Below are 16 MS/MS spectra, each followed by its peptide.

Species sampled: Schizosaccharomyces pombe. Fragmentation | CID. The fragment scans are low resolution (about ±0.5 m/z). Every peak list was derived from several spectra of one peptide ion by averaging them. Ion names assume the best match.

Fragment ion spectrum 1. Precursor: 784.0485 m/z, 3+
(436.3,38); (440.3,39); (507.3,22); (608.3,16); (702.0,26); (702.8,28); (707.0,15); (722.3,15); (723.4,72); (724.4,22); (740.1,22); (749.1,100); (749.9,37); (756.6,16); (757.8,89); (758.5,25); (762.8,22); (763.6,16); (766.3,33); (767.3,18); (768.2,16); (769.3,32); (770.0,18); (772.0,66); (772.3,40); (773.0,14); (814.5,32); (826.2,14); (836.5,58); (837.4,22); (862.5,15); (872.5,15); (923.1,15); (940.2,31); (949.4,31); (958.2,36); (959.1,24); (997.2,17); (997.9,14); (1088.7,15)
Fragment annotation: 436.3 [y4+], 507.3 [y5+], 608.3 [y6+], 723.4 [y7+], 836.5 [y8+], 997.2 [y18++], 757.8 [b13++], 814.5 [b14++], 958.2 [b17++], 1088.7 [b20++], 749.1 [b13-H2O++], 724.4 [y7+ iso1], 837.4 [y8+ iso1]
Assignment: ELDSLNDHSLLNYIDTAFGGR [0.90]

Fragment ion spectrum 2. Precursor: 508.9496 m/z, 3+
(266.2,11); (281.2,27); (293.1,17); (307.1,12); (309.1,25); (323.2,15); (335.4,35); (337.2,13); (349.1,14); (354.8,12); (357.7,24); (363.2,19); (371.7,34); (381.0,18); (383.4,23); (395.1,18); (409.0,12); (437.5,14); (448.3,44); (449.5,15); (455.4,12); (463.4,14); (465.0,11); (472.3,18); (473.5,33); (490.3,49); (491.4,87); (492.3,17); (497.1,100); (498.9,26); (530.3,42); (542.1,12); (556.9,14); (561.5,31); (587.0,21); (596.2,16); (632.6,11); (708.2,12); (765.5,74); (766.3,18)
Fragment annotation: 335.4 [y3+], 448.3 [y4+], 561.5 [y5+], 354.8 [y6++], 765.5 [y7+], 383.4 [y7++], 556.9 [y10++], 381.0 [b7++], 596.2 [b11++], 371.7 [b7-H2O++], 530.3 [b10-H2O++], 587.0 [b11-H2O++]
Assignment: EIGLM[Oxidation]SLGFLLTSK [0.90]

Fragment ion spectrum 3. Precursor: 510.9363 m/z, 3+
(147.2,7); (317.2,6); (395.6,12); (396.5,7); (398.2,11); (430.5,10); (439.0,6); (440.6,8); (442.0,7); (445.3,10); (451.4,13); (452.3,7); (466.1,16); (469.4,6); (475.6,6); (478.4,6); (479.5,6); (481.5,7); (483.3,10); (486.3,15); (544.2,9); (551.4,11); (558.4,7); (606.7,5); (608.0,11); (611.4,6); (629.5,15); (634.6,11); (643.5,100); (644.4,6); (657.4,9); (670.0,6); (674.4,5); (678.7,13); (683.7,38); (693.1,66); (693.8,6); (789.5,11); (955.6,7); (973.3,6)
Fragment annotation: 147.2 [y1+], 445.3 [y4+], 629.5 [y6+], 789.5 [y7+], 395.6 [y7++], 551.4 [y11++], 544.2 [b12++], 643.5 [b14++], 693.1 [b15++], 634.6 [b14-H2O++], 683.7 [b15-H2O++], 608.0 [b13++ or y12++]
Assignment: DGSGIGAALC[Carbamidomethyl]ALQAVK [0.99]

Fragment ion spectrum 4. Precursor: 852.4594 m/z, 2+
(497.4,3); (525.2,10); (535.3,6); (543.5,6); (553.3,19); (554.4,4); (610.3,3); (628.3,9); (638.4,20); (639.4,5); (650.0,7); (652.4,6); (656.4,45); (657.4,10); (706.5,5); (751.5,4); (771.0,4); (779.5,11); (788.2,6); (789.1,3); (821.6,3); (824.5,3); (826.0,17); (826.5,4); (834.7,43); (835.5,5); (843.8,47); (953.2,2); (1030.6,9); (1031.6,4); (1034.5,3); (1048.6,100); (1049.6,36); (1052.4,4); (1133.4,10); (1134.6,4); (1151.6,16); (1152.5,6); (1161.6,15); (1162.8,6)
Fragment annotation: 553.3 [y5+], 652.4 [y6+], 751.5 [y7+], 1048.6 [y10+], 1161.6 [y11+], 650.0 [y12++], 706.5 [y13++], 656.4 [b5+], 824.5 [b7+], 1151.6 [b10+], 535.3 [y5-H2O+], 1030.6 [y10-H2O+], 525.2 [b4-H2O+], 638.4 [b5-H2O+], 1034.5 [b9-H2O+], 628.3 [a5+], 843.8 [precursor-H2O++], 554.4 [y5+ iso1], 639.4 [b5-H2O+ iso1], 657.4 [b5+ iso1], 1049.6 [y10+ iso1], 1152.5 [b10+ iso1]
Assignment: EYLHLPAEVVPATHK [0.99]

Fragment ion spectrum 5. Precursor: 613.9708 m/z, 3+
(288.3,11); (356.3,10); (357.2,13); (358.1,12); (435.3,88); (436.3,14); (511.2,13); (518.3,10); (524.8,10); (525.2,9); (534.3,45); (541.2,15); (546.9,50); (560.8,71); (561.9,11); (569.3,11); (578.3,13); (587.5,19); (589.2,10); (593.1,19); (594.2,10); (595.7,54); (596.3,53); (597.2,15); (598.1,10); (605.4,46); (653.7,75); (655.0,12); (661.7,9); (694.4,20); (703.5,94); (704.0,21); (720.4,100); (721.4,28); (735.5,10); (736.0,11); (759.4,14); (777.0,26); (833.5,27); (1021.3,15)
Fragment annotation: 288.3 [y2+], 435.3 [y3+], 534.3 [y4+], 605.4 [y5+], 720.4 [y6+], 541.2 [y9++], 735.5 [y12++], 518.3 [b5+], 759.4 [b7+], 1021.3 [b9+], 511.2 [b9++], 560.8 [b10++], 653.7 [b12++], 703.5 [b13++], 777.0 [b14++], 833.5 [b15++], 694.4 [b13-H2O++], 436.3 [y3+ iso1], 721.4 [y6+ iso1]
Assignment: GALEM[Oxidation]LQM[Oxidation]DVDAVFLR [0.99]

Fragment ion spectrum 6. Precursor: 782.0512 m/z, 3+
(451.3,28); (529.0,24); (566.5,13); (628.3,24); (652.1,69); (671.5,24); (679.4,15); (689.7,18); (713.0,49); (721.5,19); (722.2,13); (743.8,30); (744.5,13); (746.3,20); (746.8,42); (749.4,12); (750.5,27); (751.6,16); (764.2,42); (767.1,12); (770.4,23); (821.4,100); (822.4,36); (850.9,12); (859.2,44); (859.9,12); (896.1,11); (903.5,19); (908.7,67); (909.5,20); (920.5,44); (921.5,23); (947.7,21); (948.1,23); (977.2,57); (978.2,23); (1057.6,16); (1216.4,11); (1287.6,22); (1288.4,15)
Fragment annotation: 451.3 [y3+], 679.4 [y5+], 750.5 [y6+], 821.4 [y7+], 920.5 [y8+], 1057.6 [y9+], 721.5 [y13++], 859.2 [y15++], 908.7 [y16++], 977.2 [y17++], 652.1 [y17+++], 689.7 [y18+++], 743.8 [y19+++], 628.3 [b5+], 1216.4 [b10+], 1287.6 [b11+], 713.0 [b12++], 947.7 [b17++], 903.5 [y8-NH3+ or b7+], 751.6 [y6+ iso1], 822.4 [y7+ iso1], 921.5 [y8+ iso1], 1288.4 [b11+ iso1]
Assignment: DYIHVC[Carbamidomethyl]DLAEAHVAALDYLR [0.99]

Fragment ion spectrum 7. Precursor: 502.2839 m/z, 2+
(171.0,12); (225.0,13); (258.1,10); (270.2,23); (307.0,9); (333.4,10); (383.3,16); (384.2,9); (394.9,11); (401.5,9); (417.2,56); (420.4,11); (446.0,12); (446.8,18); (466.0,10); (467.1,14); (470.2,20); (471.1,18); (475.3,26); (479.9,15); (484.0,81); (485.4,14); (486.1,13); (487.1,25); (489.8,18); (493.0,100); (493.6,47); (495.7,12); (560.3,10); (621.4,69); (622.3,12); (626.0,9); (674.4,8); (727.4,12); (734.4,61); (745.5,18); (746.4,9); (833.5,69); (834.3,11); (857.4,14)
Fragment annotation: 621.4 [y5+], 734.4 [y6+], 833.5 [y7+], 417.2 [y7++], 171.0 [b2+], 270.2 [b3+], 383.3 [b4+], 857.4 [b8+], 493.0 [precursor-H2O++], 622.3 [y5+ iso1]
Assignment: GIVINSLC[Carbamidomethyl]K [0.99]

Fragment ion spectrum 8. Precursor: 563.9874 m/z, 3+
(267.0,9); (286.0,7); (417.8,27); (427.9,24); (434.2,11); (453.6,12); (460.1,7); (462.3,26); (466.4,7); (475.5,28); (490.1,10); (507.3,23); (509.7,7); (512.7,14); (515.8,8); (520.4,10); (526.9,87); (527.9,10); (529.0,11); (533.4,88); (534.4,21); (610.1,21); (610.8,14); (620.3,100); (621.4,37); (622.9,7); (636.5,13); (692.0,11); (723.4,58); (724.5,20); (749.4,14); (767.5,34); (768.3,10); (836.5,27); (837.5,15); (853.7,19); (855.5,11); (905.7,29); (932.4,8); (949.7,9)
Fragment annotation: 533.4 [y4+], 620.3 [y5+], 767.5 [y6+], 427.9 [y7++], 723.4 [b6+], 836.5 [b7+], 462.3 [b8++], 526.9 [b9-H2O++], 749.4 [y6-H2O+ or b13-H2O++], 534.4 [y4+ iso1], 621.4 [y5+ iso1], 724.5 [b6+ iso1], 837.5 [b7+ iso1]
Assignment: HVLLFILSFSPFNR [0.90]

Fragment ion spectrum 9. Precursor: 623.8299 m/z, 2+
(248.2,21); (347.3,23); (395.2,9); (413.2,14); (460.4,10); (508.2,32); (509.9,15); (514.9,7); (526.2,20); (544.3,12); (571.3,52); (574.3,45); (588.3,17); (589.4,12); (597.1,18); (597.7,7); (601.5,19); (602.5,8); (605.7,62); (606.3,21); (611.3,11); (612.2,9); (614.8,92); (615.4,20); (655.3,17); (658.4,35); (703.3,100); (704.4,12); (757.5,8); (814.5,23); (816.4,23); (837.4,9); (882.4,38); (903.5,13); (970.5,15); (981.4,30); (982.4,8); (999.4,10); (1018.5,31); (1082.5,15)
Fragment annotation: 248.2 [y2+], 347.3 [y3+], 460.4 [y4+], 574.3 [y5+], 703.3 [y6+], 816.4 [y7+], 903.5 [y8+], 1018.5 [y9+], 509.9 [y9++], 544.3 [b5+], 999.4 [b9+], 413.2 [b4-H2O+], 526.2 [b5-H2O+], 655.3 [b6-H2O+], 882.4 [b8-H2O+], 981.4 [b9-H2O+], 1082.5 [b10-H2O+], 614.8 [precursor-H2O++], 704.4 [y6+ iso1]
Assignment: EVDSLENIVTK [0.99]

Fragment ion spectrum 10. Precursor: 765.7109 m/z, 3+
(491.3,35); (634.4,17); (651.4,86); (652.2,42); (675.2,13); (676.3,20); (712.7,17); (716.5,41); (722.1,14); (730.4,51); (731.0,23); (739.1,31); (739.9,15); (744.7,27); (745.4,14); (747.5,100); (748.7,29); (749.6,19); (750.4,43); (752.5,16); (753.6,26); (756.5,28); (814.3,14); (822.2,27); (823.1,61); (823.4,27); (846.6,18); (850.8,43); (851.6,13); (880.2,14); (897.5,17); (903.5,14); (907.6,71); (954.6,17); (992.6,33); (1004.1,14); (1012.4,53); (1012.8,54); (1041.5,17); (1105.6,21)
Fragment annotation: 491.3 [y4+], 651.4 [y5+], 750.4 [y6+], 897.5 [y7+], 954.6 [y8+], 1041.5 [y9+], 716.5 [y12++], 850.8 [y15++], 907.6 [y16++], 1012.8 [y18++], 823.1 [b16++], 747.5 [b8-H2O+], 846.6 [b9-H2O+], 634.4 [b7-H2O+ or y5-NH3+]
Assignment: ASIPILGLVENM[Oxidation]SGFVC[Carbamidomethyl]PSC[Carbamidomethyl]K [0.99]

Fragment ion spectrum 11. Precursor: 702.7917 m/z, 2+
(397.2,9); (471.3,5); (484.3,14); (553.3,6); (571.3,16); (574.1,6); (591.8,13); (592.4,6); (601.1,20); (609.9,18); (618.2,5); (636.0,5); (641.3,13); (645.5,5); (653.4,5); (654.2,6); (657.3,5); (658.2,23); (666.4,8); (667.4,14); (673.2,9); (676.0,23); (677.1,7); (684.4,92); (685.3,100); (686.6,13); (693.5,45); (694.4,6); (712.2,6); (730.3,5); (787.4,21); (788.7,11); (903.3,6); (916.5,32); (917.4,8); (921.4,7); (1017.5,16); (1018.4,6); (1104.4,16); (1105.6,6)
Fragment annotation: 397.2 [y3+], 484.3 [y4+], 571.3 [y5+], 787.4 [y7+], 916.5 [y8+], 1017.5 [y9+], 1104.4 [y10+], 609.9 [y11++], 645.5 [y12++], 618.2 [b6+], 921.4 [b9+], 553.3 [y5-H2O+], 641.3 [y6-NH3+], 471.3 [b5-H2O+], 730.3 [b7-NH3+], 903.3 [b9-H2O+], 693.5 [precursor-H2O++], 917.4 [y8+ iso1], 1018.4 [y9+ iso1], 1105.6 [y10+ iso1]
Assignment: DANSTEESSSYSK [0.99]

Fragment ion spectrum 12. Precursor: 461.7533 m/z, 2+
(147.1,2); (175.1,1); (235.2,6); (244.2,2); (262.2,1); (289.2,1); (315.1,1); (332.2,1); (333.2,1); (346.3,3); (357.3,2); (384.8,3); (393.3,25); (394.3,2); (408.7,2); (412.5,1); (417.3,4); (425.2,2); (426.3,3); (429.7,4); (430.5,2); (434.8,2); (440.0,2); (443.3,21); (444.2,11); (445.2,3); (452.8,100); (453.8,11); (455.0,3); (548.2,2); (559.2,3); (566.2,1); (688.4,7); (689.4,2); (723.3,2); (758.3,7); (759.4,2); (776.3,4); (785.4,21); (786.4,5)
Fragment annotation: 559.2 [y5+], 688.4 [y6+], 785.4 [y7+], 393.3 [y7++], 235.2 [b2+], 776.3 [b7+], 346.3 [b3-H2O+], 548.2 [b5-H2O+], 758.3 [b7-H2O+], 452.8 [precursor-H2O++], 689.4 [y6+ iso1], 759.4 [b7-H2O+ iso1], 786.4 [y7+ iso1]
Assignment: HPETTPLK [0.99]

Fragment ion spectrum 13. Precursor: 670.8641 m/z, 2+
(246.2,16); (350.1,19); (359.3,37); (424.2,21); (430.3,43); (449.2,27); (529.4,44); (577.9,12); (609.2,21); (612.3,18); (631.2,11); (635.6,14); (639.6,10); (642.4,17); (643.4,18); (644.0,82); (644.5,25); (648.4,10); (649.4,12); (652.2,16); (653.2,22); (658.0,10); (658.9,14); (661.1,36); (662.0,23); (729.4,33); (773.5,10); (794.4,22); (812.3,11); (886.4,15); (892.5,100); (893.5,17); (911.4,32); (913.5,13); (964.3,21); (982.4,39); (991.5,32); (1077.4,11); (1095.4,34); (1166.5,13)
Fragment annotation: 246.2 [y2+], 359.3 [y3+], 430.3 [y4+], 529.4 [y5+], 642.4 [y6+], 729.4 [y7+], 892.5 [y8+], 991.5 [y9+], 577.9 [y10++], 350.1 [b3+], 449.2 [b4+], 612.3 [b5+], 812.3 [b7+], 911.4 [b8+], 982.4 [b9+], 1095.4 [b10+], 1166.5 [b11+], 794.4 [b7-H2O+], 1077.4 [b10-H2O+]
Assignment: DAYVYSIVAIAR [0.99]

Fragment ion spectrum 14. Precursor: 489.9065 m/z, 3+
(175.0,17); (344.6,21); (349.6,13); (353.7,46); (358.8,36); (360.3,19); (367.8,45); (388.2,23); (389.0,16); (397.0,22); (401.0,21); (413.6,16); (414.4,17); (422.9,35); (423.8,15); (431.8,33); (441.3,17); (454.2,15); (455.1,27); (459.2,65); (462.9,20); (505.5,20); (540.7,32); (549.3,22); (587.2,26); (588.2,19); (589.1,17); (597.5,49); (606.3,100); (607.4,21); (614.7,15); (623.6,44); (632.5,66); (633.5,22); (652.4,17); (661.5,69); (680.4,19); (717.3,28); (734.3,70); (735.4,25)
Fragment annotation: 388.2 [y3+], 459.2 [y4+], 606.3 [y5+], 632.5 [y11++], 587.2 [b6+], 431.8 [b8++], 505.5 [b9++], 540.7 [b10++], 597.5 [b11++], 661.5 [b12++], 717.3 [y6-NH3+], 652.4 [b12-H2O++], 367.8 [y6++ or b7++], 441.3 [y7++ or y4-H2O+], 734.3 [y6+ or b7+], 607.4 [y5+ iso1]
Assignment: GFAHSSFQM[Oxidation]ALQK [0.99]

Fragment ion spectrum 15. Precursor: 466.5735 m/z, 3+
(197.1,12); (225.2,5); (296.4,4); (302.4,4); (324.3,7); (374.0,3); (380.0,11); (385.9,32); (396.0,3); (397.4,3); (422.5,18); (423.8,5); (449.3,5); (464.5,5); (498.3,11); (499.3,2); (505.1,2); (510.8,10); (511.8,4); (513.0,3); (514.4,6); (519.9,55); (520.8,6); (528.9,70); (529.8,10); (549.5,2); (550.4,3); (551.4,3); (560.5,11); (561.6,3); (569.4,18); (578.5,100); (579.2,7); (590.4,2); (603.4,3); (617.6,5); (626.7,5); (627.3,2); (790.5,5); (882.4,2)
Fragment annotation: 397.4 [y3+], 498.3 [y4+], 627.3 [y5+], 790.5 [y6+], 396.0 [y6++], 464.5 [y7++], 528.9 [y8++], 578.5 [y9++], 519.9 [y8-H2O++], 569.4 [y9-H2O++], 225.2 [b2-H2O+], 882.4 [b7-H2O+], 380.0 [y9-H2O+++ or y3-NH3+], 385.9 [y9+++ or b6++], 499.3 [y4+ iso1]
Assignment: EIVEHYETLHK [0.99]

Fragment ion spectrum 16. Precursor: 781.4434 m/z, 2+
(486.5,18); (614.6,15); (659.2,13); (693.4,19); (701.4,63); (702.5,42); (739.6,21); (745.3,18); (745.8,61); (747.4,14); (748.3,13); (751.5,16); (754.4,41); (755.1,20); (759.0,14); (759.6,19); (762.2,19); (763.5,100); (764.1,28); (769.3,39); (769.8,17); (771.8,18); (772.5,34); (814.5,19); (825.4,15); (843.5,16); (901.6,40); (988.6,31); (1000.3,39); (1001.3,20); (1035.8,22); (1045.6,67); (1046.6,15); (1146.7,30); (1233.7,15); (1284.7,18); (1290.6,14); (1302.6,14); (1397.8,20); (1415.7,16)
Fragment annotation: 486.5 [y4+], 614.6 [y5+], 701.4 [y6+], 814.5 [y7+], 901.6 [y8+], 988.6 [y9+], 1045.6 [y10+], 1146.7 [y11+], 1233.7 [y12+], 1290.6 [y13+], 745.8 [y15++], 1302.6 [b14+], 1415.7 [b15+], 693.4 [y14-H2O++], 843.5 [b10-H2O+], 1284.7 [b14-H2O+], 1397.8 [b15-H2O+], 772.5 [precursor-H2O++], 1046.6 [y10+ iso1]
Assignment: ASLGSTGSSISQLLLK [0.99]